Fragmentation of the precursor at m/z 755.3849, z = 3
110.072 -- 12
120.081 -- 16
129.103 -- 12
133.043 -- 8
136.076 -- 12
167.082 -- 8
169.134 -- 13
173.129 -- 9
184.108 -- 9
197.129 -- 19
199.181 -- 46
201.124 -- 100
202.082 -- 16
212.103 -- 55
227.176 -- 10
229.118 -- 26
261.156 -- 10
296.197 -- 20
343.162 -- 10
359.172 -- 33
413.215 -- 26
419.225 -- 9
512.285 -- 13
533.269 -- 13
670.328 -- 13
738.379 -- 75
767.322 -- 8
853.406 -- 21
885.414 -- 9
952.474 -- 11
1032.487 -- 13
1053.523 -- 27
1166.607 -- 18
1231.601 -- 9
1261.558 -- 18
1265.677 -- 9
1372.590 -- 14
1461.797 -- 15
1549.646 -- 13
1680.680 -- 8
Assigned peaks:
  110.072 Imm-H
  129.103 y1-H2O+
  169.134 internal-PV-CO
  197.129 internal-PV
  201.124 a2+
  202.082 internal-NS
  229.118 b2+
  296.197 internal-PVV
  343.162 b3+
  413.215 y3+
  512.285 y4+
  738.379 y6+
  853.406 y7+
  952.474 y8+
  1053.523 y9+
  1166.607 y10+
  1265.677 y11+
  1461.797 y13+
Suggested sequence: DINSGQSTPVVITVDPEVHEK, very strong
Modified residues: none | Formula: C97H158N26O36 | Monoisotopic mass: 2263.1332 Da | Bond coverage: 11 of 20 | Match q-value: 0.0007 | Protein: Uncharacterized protein LOC118265928 (LOC118265928, A0A9R0EV11) | Position in protein: 864-884 | Organism: Spodoptera frugiperda | Precursor neutral mass: 2263.133 Da | Order taken from the database: D1-I2, S4-T8, P9-V10, P16-E17, H19-K21

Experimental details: Species in the dataset: Spodoptera frugiperda and Trichoplusia ni. Experimental condition: strain: Sf21; material: cells; extract: tryptic peptides, high pH reversed-phase prefractionated; method: MaxQuant Andromeda peak list, HCD FTMS. The protease used was trypsin. The software merged each recognised isotope cluster into one peak at charge 1.